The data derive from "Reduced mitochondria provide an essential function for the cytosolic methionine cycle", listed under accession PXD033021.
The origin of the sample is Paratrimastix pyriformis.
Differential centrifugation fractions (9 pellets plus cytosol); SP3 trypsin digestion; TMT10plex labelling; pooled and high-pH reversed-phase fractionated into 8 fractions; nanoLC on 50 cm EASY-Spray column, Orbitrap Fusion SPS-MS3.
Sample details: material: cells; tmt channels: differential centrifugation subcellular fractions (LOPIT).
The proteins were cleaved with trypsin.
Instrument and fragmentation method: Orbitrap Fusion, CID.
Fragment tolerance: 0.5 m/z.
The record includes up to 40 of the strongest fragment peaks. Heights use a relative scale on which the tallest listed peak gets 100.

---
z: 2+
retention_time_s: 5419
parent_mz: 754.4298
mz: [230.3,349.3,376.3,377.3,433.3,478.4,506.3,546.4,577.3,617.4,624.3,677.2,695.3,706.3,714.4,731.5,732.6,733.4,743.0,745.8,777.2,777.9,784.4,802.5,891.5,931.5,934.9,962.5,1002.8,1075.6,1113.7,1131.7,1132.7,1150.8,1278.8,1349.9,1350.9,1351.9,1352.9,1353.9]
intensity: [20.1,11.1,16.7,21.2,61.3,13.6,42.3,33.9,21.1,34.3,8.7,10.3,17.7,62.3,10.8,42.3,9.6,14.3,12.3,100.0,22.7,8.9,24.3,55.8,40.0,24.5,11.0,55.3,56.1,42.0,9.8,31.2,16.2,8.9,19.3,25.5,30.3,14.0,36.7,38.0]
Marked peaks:
ion	m/z
y1	376.3
y2	433.3
y3	546.4
y4	617.4
y5	731.5
y6	802.5
y7	931.5
y8	1002.8
y9	1131.7
b1	377.3
b2	506.3
b3	577.3
b4	706.3
b6	891.5
b7	962.5
b8	1075.6
y5-NH3	714.4
a1	349.3
a2	478.4
precursor-H2O^2	745.8
y5 isotope	732.6
Match: [TMT6plex]-FEAEANAIGK[TMT6plex]
Reliability: 0.99
Not ruled out: none found
Mods: a TMT 6/10/11-plex tag on the N-terminus and a TMT 6/10/11-plex tag on K10; Precursor mass error: +0.2 ppm; Intensity explained: 69%; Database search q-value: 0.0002; Precursor neutral mass: 1506.845 Da; Order not fixed by the main ion series: none